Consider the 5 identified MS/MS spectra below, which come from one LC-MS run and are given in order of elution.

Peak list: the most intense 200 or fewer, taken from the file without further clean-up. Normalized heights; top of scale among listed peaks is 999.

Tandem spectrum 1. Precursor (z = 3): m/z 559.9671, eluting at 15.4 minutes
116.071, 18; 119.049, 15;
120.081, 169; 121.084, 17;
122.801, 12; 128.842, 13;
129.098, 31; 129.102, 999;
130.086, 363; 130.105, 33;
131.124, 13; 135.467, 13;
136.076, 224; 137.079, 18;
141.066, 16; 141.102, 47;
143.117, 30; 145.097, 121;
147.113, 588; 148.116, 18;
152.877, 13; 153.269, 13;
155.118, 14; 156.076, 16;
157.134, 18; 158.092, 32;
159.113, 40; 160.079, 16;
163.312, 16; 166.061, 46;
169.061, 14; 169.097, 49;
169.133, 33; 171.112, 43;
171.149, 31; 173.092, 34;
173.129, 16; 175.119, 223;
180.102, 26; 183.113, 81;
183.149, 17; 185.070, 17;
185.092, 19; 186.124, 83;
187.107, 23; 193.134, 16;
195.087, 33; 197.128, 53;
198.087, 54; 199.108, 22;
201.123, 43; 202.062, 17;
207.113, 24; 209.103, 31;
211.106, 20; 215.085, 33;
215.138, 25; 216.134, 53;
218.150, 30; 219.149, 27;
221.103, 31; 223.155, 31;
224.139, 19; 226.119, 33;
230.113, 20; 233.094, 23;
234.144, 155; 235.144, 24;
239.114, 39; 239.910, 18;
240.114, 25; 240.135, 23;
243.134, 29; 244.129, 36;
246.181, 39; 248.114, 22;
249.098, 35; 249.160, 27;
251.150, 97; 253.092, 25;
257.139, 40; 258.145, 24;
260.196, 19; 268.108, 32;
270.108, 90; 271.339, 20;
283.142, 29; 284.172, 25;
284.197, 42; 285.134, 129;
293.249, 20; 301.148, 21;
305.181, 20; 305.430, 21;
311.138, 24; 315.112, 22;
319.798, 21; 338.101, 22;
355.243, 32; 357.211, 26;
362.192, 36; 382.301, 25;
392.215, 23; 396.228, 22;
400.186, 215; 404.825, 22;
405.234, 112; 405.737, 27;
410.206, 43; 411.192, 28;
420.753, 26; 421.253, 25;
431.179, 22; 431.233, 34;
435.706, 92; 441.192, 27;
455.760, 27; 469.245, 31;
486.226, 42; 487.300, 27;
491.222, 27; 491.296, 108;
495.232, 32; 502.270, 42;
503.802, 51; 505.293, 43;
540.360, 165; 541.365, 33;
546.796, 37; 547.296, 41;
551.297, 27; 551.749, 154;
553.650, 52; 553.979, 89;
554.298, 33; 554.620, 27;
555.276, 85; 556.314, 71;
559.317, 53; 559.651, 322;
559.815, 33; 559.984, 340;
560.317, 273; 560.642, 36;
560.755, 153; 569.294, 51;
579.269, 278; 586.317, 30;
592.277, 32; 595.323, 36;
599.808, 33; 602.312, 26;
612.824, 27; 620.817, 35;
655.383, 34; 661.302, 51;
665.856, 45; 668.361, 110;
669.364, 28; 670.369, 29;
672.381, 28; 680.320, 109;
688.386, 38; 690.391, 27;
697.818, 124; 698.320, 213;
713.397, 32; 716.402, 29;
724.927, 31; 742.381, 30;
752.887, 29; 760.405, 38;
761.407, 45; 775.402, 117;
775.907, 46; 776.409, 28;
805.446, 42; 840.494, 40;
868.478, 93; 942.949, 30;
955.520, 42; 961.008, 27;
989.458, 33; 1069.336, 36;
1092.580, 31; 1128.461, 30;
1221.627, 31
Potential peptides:
  KGSAIEHN(+0.98)GKVYFVK (90%)
Labelled peaks: 129.102 [y1-H2O], 147.113 [y1], 130.086 [y1-NH3], 136.076 [imm Y], 120.081 [imm F], 775.402 [y14++], 186.124 [b2], 556.314 [y4], 197.128 [y3++], 569.294 [b6-NH3], 169.097 [b2-NH3], 775.907 [y14++ 13C], 410.206 [internal-VYF], 955.520 [y8], 547.296 [y9++ 13C], 840.494 [y7], 246.181 [y2], 546.796 [y9++], 362.192 [b7++], 655.383 [y5], 554.298 [parent-NH3+++], 130.105 [y1-H2O 13C], 1092.580 [y9], 1221.627 [y10], 586.317 [b6], 411.192 [b8-NH3++], 776.409 [y14++ 13C2], 602.312 [y10-H2O++], 420.753 [y7++], 421.253 [y7++ 13C], 301.148 [internal-N(+0.98)GK], 148.116 [y1 13C], 137.079 [imm Y 13C], 121.084 [imm F 13C]

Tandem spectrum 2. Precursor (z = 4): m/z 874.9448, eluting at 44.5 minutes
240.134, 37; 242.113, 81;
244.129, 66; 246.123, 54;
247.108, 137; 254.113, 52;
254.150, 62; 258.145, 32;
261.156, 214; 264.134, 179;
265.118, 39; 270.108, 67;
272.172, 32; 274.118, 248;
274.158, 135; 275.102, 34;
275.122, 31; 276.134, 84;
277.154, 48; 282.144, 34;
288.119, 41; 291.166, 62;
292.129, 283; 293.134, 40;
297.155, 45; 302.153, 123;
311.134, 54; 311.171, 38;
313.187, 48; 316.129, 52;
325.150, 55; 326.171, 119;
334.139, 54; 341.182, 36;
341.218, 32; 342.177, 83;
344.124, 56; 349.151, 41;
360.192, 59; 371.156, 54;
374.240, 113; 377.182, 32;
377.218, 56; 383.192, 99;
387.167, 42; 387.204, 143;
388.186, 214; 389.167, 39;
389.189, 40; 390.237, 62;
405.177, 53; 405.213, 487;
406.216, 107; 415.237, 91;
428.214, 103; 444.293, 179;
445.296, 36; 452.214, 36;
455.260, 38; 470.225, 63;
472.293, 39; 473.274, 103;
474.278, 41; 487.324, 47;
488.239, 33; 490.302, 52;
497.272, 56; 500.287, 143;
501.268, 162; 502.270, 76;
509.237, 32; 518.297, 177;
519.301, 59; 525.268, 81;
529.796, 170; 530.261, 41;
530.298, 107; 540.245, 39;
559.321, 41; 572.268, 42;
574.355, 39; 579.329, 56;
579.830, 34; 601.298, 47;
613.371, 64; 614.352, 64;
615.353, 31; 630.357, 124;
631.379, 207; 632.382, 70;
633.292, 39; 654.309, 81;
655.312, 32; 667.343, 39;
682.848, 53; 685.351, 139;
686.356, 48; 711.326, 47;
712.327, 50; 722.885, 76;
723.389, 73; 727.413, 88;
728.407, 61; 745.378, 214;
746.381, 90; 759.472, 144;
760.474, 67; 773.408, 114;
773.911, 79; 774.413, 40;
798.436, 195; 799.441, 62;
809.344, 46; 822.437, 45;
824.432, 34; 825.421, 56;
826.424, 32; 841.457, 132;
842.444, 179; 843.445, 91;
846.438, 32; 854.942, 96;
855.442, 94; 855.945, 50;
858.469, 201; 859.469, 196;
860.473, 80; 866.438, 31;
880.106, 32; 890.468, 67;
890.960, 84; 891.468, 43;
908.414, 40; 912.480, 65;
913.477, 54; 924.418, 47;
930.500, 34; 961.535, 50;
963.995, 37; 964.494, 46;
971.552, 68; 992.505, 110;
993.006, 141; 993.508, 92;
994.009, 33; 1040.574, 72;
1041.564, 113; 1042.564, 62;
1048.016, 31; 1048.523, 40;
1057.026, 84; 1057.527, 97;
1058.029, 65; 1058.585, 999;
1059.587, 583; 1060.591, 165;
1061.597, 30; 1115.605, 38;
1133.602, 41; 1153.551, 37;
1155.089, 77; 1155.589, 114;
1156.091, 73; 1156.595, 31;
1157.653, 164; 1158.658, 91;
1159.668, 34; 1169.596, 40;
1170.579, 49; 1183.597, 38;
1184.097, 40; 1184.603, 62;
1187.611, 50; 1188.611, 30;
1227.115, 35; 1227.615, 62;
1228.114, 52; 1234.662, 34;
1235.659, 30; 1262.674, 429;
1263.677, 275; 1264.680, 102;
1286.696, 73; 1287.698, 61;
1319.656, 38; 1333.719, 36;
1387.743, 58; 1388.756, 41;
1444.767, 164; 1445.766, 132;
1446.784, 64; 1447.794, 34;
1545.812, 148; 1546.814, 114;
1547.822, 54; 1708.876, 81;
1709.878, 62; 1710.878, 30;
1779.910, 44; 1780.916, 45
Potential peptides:
  QYLILNNPSSGPVEGFAYTGTEVPSDKGSIINK selected as M+1 (98%)
Labelled peaks: 1058.585 [y10], 1059.587 [y10 13C], 405.213 [b3], 292.129 [b2], 274.118 [b2-H2O], 261.156 [y2], 388.186 [b3-NH3], 631.379 [b5], 264.134 [a2], 842.444 [b7-NH3], 518.297 [b4], 529.796 [y10++], 1060.591 [y10 13C2], 1157.653 [y11], 1444.767 [y14], 501.268 [b4-NH3], 1545.812 [y15], 759.472 [y7], 500.287 [b4-H2O], 387.204 [b3-H2O], 993.006 [y19++ 13C], 247.108 [internal-YT-H2O], 1445.766 [y14 13C], 841.457 [b7-H2O], 326.171 [internal-PVE], 1155.589 [y22++ 13C], 1546.814 [y15 13C], 773.408 [y15++], 374.240 [y3], 1041.564 [y10-NH3], 992.505 [y19++], 406.216 [b3 13C], 530.298 [y10++ 13C], 428.214 [internal-PSDK], 383.192 [internal-GPVE], 1057.527 [y20++ 13C], 854.942 [y16++], 855.442 [y16++ 13C], 993.508 [y19++ 13C2], 843.445 [b7-NH3 13C], 1158.658 [y11 13C], 727.413 [b6-H2O], 276.134 [internal-GFA], 1057.026 [y20++], 342.177 [internal-LNN], 525.268 [internal-PSSGPV], 242.113 [internal-SGP], 1708.876 [y16], 773.911 [y15++ 13C], 1155.089 [y22++], 722.885 [y14++], 502.270 [b4-NH3 13C], 723.389 [y14++ 13C], 1156.091 [y22++ 13C2], 1286.696 [y12], 1040.574 [y10-H2O], 632.382 [b5 13C], 890.468 [y17++], 760.474 [y7 13C], 270.108 [internal-GTE-H2O], 244.129 [y2-NH3], 1058.029 [y20++ 13C2], 614.352 [b5-NH3], 613.371 [b5-H2O], 1227.615 [y24++ 13C], 1709.878 [y16 13C], 254.150 [internal-GPV], 390.237 [internal-YLI], 1184.603 [y23++ 13C2], 1042.564 [y10-NH3 13C], 1287.698 [y12 13C], 519.301 [b4 13C], 1387.743 [y13], 377.218 [a3], 579.329 [y11++], 1547.822 [y15 13C2], 334.139 [internal-EGF], 405.177 [internal-EGFA], 1228.114 [y24++ 13C2], 490.302 [a4], 316.129 [internal-EGF-H2O], 855.945 [y16++ 13C2], 1187.611 [b11], 961.535 [y9], 1170.579 [b11-NH3], 277.154 [internal-YL], 487.324 [y4], 601.298 [internal-PVEGFA], 964.494 [y18++ 13C], 1780.916 [y17 13C], 1779.910 [y17], 572.268 [internal-PSDKGS], 288.119 [internal-GTE], 530.261 [internal-PVEGF], 1388.756 [y13 13C], 1184.097 [y23++ 13C], 389.189 [b3-NH3 13C], 293.134 [b2 13C], 1048.523 [y20-H2O++ 13C], 1169.596 [b11-H2O], 774.413 [y15++ 13C2], 265.118 [internal-YT], 389.167 [internal-TGTE], 574.355 [y5], 1183.597 [y23++], 455.260 [internal-ILNN], 240.134 [internal-GSI-H2O], 963.995 [y18++], 341.182 [internal-SGPV], 1227.115 [y24++], 1159.668 [y11 13C2], 275.102 [b2-NH3], 579.830 [y11++ 13C], 994.009 [y19++ 13C3], 341.218 [internal-ILN], 258.145 [internal-GSI], 1048.016 [y20-H2O++], 275.122 [b2-H2O 13C], 1156.595 [y22++ 13C3], 615.353 [b5-NH3 13C], 1710.878 [y16 13C2], 1061.597 [y10 13C3], 1188.611 [b11 13C]

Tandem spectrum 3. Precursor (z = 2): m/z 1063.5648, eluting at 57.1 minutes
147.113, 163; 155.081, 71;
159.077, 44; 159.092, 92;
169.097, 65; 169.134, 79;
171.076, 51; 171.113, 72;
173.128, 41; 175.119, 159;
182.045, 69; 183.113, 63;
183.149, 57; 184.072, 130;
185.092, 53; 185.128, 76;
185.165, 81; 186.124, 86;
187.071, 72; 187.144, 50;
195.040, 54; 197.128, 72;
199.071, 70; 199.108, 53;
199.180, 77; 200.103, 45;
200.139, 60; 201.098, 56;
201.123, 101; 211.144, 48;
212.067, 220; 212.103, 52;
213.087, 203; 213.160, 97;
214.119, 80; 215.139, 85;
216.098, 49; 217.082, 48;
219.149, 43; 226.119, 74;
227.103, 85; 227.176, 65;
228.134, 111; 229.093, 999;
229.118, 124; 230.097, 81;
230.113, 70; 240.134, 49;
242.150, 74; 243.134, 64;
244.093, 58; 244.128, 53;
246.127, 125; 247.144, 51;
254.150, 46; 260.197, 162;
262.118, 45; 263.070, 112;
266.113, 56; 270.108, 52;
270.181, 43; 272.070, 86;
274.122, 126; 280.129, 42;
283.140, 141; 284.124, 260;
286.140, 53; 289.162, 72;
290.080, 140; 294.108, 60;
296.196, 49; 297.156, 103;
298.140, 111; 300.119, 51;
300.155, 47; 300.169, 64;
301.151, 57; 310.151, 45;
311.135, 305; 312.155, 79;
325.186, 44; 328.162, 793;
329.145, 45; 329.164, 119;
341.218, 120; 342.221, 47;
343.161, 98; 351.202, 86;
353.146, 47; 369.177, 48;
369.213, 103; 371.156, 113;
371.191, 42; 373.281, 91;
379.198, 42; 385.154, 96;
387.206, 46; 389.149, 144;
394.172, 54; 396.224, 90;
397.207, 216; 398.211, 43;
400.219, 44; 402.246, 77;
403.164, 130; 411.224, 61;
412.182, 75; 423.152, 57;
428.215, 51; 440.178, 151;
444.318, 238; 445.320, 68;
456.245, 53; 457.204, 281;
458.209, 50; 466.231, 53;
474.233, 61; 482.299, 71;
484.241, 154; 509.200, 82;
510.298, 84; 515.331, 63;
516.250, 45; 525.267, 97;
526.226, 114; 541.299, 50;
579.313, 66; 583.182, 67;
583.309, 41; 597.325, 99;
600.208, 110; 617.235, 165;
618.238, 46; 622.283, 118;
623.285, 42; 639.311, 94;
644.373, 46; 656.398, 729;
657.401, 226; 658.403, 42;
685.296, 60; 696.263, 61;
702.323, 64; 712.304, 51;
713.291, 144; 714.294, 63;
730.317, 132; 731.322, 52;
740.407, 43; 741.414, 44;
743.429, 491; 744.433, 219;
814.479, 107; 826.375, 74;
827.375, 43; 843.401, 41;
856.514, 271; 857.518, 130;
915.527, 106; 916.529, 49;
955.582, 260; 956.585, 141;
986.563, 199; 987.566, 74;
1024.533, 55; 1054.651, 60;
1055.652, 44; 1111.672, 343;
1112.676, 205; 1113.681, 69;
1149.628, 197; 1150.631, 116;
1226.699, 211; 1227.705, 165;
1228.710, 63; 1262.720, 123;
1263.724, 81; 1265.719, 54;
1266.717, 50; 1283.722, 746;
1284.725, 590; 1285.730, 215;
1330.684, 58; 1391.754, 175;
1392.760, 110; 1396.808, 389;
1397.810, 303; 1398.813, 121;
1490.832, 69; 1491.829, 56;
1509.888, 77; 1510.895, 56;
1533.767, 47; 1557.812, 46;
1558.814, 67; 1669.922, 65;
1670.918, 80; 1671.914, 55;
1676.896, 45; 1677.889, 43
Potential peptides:
  NNVEC(+57.02)IIGN(+0.98)GVVLSPDALLK (99%)
Labelled peaks: 229.093 [b2], 328.162 [b3], 1283.722 [y13], 656.398 [y6], 1284.725 [y13 13C], 743.429 [y7], 1396.808 [y14], 1111.672 [y11], 311.135 [b3-NH3], 1397.810 [y14 13C], 457.204 [b4], 856.514 [y8], 955.582 [y9], 284.124 [internal-PDA], 444.318 [y4], 657.401 [y6 13C], 212.067 [b2-NH3], 744.433 [y7 13C], 397.207 [internal-PDAL], 1285.730 [y13 13C2], 1226.699 [y12], 1112.676 [y11 13C], 213.087 [internal-PD], 617.235 [b5], 1227.705 [y12 13C], 147.113 [y1], 260.197 [y2], 440.178 [b4-NH3], 389.149 [internal-VEC(+57.02)], 713.291 [b6-NH3], 956.585 [y9 13C], 290.080 [internal-EC(+57.02)], 730.317 [b6], 857.518 [y8 13C], 403.164 [internal-EC(+57.02)I], 274.122 [internal-C(+57.02)I], 246.127 [internal-C(+57.02)I-CO], 229.118 [internal-VE], 1398.813 [y14 13C2], 329.164 [b3 13C], 371.156 [internal-SPDA], 600.208 [b5-NH3], 201.123 [internal-LS], 343.161 [internal-NVE], 213.160 [internal-VL], 385.154 [internal-EC(+57.02)I-H2O], 373.281 [y3], 272.070 [internal-EC(+57.02)-H2O], 186.124 [internal-NV-CO], 185.165 [internal-VL-CO], 230.097 [b2 13C], 214.119 [internal-NV], 1670.918 [y16 13C], 1509.888 [y15], 199.180 [internal-II-CO], 185.128 [internal-AL], 826.375 [b7-NH3], 171.113 [internal-IG], 187.071 [internal-DA], 1113.681 [y11 13C2], 445.320 [y4 13C], 1669.922 [y16], 227.176 [internal-II], 702.323 [a6], 300.169 [a3], 183.113 [internal-LS-H2O], 714.294 [b6-NH3 13C], 1228.710 [y12 13C2], 1054.651 [y10], 201.098 [a2], 1510.895 [y15 13C], 1671.914 [y16 13C2], 1265.719 [y13-H2O], 286.140 [internal-IGN(+0.98)], 185.092 [internal-SP], 731.322 [b6 13C], 300.119 [internal-SPD], 712.304 [b6-H2O], 458.209 [b4 13C], 1266.717 [y13-H2O 13C], 300.155 [internal-DAL], 618.238 [b5 13C], 387.206 [internal-C(+57.02)II], 329.145 [internal-GN(+0.98)GV], 516.250 [internal-EC(+57.02)II], 310.151 [b3-H2O], 159.077 [internal-DA-CO], 1055.652 [y10 13C], 827.375 [b7-NH3 13C], 398.211 [internal-PDAL 13C], 371.191 [internal-N(+0.98)GVV], 658.403 [y6 13C2], 173.128 [internal-LS-CO], 843.401 [b7]

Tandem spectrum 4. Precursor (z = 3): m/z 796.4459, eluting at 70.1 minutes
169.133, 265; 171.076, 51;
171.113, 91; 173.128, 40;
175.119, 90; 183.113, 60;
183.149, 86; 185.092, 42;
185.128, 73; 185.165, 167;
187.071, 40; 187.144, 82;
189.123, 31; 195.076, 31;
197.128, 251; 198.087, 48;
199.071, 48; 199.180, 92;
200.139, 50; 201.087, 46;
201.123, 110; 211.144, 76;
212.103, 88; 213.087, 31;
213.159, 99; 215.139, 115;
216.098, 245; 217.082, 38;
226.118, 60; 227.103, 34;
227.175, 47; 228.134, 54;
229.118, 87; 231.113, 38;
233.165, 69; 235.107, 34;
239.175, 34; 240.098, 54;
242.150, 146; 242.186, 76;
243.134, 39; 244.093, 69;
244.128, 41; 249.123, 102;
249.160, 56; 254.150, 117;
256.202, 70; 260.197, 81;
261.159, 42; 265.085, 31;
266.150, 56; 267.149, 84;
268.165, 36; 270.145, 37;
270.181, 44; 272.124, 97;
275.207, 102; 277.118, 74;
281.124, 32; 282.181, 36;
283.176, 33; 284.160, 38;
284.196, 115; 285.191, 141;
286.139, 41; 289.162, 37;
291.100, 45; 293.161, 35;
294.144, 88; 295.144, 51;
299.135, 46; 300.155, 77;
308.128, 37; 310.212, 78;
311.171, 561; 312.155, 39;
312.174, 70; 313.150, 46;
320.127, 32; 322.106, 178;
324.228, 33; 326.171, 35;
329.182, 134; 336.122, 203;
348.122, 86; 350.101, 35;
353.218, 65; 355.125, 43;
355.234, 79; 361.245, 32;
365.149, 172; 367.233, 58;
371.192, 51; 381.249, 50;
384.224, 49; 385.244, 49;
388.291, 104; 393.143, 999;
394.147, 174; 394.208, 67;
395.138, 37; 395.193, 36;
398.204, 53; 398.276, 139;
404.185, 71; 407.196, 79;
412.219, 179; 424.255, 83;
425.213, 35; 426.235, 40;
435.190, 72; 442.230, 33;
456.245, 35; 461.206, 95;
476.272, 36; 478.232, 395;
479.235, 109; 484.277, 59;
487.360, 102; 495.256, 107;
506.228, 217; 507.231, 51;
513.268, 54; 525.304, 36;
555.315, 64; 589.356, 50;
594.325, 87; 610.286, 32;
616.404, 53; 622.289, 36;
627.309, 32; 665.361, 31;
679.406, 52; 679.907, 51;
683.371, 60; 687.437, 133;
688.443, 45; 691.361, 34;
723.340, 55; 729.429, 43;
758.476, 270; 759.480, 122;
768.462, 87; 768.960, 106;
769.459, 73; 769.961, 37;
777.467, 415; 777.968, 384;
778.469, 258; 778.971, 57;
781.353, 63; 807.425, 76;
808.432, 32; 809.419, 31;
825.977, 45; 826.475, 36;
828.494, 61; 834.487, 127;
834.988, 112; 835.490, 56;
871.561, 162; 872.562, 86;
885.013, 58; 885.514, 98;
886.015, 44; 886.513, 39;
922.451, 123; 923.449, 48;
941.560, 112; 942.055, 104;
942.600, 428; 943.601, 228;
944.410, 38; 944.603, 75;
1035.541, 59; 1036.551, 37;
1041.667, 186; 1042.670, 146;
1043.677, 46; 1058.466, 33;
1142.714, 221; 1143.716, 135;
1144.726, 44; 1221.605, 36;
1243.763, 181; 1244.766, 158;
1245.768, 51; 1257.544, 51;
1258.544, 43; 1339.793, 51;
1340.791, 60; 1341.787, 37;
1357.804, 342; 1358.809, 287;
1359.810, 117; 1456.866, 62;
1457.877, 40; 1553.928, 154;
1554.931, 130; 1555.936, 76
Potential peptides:
  AC(+47.98)IGIITNPVNTTVAIAAEVLKK (85%)
Labelled peaks: 393.143 [b4], 311.171 [internal-NPV], 942.600 [y9], 777.467 [y15++], 478.232 [a5], 777.968 [y15++ 13C], 1357.804 [y13], 1358.809 [y13 13C], 758.476 [y7], 778.469 [y15++ 13C2], 943.601 [y9 13C], 1142.714 [y11], 506.228 [b5], 336.122 [b3], 1041.667 [y10], 1243.763 [y12], 412.219 [internal-TNPV], 322.106 [internal-C(+47.98)IG], 394.147 [b4 13C], 365.149 [a4], 871.561 [y8], 1244.766 [y12 13C], 1553.928 [y15], 1042.670 [y10 13C], 1143.716 [y11 13C], 329.182 [internal-ITN], 687.437 [y6], 1554.931 [y15 13C], 834.487 [y16++], 759.480 [y7 13C], 1359.810 [y13 13C2], 284.196 [internal-IGI], 941.560 [y18++], 834.988 [y16++ 13C], 479.235 [a5 13C], 768.960 [y15-NH3++], 942.055 [y18++ 13C], 388.291 [y3], 275.207 [y2], 487.360 [y4], 885.514 [y17++ 13C], 272.124 [internal-AAE], 768.462 [y15-H2O++], 872.562 [y8 13C], 355.234 [internal-VAIA], 300.155 [internal-AEV], 1555.936 [y15 13C2], 944.603 [y9 13C2], 769.459 [y15-NH3++ 13C], 435.190 [internal-C(+47.98)IGI], 312.174 [internal-NPV 13C], 1456.866 [y14], 1340.791 [y13-H2O 13C], 885.013 [y17++], 778.971 [y15++ 13C3], 835.490 [y16++ 13C2], 513.268 [internal-PVNTT], 616.404 [y5], 679.406 [y13++], 371.192 [internal-AAEV], 679.907 [y13++ 13C], 1339.793 [y13-H2O], 507.231 [b5 13C], 1245.768 [y12 13C2], 385.244 [internal-GIIT], 1043.677 [y10 13C2], 313.150 [internal-TNP], 825.977 [y16-NH3++], 688.443 [y6 13C], 1144.726 [y11 13C2], 886.015 [y17++ 13C2], 1457.877 [y14 13C], 426.235 [internal-ITNP], 886.513 [y17++ 13C3], 769.961 [y15-NH3++ 13C2], 1341.787 [y13-H2O 13C2], 308.128 [a3], 826.475 [y16-NH3++ 13C], 425.213 [internal-NPVN]

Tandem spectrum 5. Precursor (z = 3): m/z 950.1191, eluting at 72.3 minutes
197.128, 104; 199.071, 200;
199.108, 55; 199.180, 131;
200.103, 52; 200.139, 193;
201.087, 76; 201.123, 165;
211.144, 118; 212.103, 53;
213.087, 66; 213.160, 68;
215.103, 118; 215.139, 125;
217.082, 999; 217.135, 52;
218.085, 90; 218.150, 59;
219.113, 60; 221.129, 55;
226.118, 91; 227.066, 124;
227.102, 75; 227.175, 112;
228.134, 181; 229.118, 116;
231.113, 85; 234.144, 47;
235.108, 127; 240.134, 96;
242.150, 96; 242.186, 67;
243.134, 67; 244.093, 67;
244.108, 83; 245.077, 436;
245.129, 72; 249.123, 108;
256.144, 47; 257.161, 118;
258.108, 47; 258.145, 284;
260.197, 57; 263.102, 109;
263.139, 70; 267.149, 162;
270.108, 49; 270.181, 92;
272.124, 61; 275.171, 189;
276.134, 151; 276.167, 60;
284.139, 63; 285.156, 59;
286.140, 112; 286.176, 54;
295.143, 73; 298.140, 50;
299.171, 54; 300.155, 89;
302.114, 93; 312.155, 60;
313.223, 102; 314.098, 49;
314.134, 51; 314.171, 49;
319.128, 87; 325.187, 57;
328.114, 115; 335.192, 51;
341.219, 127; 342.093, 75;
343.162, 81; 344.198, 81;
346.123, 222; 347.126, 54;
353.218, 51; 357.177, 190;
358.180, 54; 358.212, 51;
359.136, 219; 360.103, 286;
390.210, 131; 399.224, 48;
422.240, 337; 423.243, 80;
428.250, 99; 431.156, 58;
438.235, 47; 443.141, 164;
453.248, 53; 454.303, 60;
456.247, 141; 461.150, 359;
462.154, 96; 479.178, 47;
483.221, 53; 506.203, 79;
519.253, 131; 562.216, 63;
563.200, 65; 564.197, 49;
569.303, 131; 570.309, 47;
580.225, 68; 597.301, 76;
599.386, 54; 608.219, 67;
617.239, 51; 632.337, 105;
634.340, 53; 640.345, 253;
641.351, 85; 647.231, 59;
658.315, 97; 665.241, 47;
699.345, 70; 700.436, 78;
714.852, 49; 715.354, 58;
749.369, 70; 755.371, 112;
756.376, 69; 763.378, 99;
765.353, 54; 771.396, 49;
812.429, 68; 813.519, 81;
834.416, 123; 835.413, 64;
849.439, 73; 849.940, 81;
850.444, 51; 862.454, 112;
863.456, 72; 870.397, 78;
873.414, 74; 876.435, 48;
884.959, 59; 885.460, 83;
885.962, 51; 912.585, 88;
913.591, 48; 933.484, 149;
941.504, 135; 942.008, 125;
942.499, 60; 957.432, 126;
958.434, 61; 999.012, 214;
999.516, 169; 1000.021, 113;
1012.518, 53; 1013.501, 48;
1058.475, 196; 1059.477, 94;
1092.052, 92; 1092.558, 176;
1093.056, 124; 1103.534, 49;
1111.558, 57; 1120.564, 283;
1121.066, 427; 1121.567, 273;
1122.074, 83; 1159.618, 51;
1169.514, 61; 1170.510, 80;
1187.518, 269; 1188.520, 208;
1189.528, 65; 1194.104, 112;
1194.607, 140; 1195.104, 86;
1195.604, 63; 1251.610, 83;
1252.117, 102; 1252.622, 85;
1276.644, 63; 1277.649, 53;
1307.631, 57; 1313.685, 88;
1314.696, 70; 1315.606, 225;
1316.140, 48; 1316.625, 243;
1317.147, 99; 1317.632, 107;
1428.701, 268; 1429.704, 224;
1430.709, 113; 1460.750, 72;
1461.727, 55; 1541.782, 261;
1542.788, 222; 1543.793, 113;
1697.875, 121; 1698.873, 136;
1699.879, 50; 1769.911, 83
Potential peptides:
  TDEDFGWDLAGVILKETSDDAFFQK selected as M+1 (99%)
Labelled peaks: 217.082 [b2], 245.077 [internal-DE], 1121.066 [y20++ 13C], 461.150 [b4], 422.240 [y3], 360.103 [internal-DED], 258.145 [y2-NH3], 1120.564 [y20++], 1121.567 [y20++ 13C2], 1187.518 [y10], 1428.701 [y12], 1541.782 [y13], 640.345 [y5], 1315.606 [y11], 1429.704 [y12 13C], 346.123 [b3], 1542.788 [y13 13C], 359.136 [internal-GWD], 999.012 [y18++], 1188.520 [y10 13C], 199.071 [b2-H2O], 1058.475 [y9], 357.177 [internal-DLAG], 275.171 [y2], 228.134 [internal-AGV], 1092.558 [y19++ 13C], 999.516 [y18++ 13C], 201.123 [internal-DL-CO], 443.141 [b4-H2O], 267.149 [internal-FF-CO], 276.134 [internal-FQ], 1194.607 [y21++ 13C], 1698.873 [y15 13C], 941.504 [y17++], 199.180 [internal-IL-CO], 569.303 [y4], 341.219 [internal-LAGV], 235.108 [internal-DF-CO], 957.432 [y8], 942.008 [y17++ 13C], 1093.056 [y19++ 13C2], 227.066 [internal-DE-H2O], 1697.875 [y15], 257.161 [y2-H2O], 229.118 [internal-DL], 328.114 [b3-H2O], 1430.709 [y12 13C2], 1000.021 [y18++ 13C2], 1543.793 [y13 13C2], 755.371 [y6], 227.175 [internal-IL], 1194.104 [y21++], 263.102 [internal-DF], 1252.117 [y22++ 13C], 658.315 [y11++], 242.150 [internal-LAG], 462.154 [b4 13C], 1059.477 [y9 13C], 302.114 [internal-WD], 1092.052 [y19++], 270.181 [internal-GVI], 218.085 [b2 13C], 300.155 [internal-DLA], 1195.104 [y21++ 13C2], 641.351 [y5 13C], 1252.622 [y22++ 13C2], 1122.074 [y20++ 13C3], 1251.610 [y22++], 885.460 [y16++ 13C], 244.108 [internal-GW], 849.940 [y15++ 13C], 1170.510 [y10-H2O 13C], 423.243 [y3 13C], 506.203 [internal-DFGW], 870.397 [y7], 342.093 [internal-DED-H2O], 295.143 [internal-FF], 849.439 [y15++], 756.376 [y6 13C], 580.225 [a5], 213.160 [internal-VI], 608.219 [b5], 242.186 [internal-LK], 1189.528 [y10 13C2], 1195.604 [y21++ 13C3], 958.434 [y8 13C], 1169.514 [y10-H2O], 219.113 [internal-AF], 285.156 [y4++], 647.231 [b6-H2O], 884.959 [y16++], 715.354 [y12++ 13C], 1111.558 [y20-H2O++], 1307.631 [y23-NH3++], 347.126 [b3 13C], 358.180 [internal-DLAG 13C], 850.444 [y15++ 13C2], 885.962 [y16++ 13C2], 1699.879 [y15 13C2], 771.396 [y13++], 714.852 [y12++], 1316.140 [y23++], 876.435 [y16-NH3++], 570.309 [y4 13C], 665.241 [b6]

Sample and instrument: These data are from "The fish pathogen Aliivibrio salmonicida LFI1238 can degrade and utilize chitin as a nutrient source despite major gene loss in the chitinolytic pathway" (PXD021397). Species: Aliivibrio salmonicida LFI1238. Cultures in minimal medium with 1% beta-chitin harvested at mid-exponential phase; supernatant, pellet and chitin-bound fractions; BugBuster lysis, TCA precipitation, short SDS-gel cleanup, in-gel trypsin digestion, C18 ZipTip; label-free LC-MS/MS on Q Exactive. Recorded for this sample: strain: LFI1238; medium: minimal medium with 1% beta-chitin as sole carbon source; time: mid-exponential phase. Cleavage enzyme: trypsin. Tandem mass spectra were obtained on Q Exactive by means of HCD fragmentation.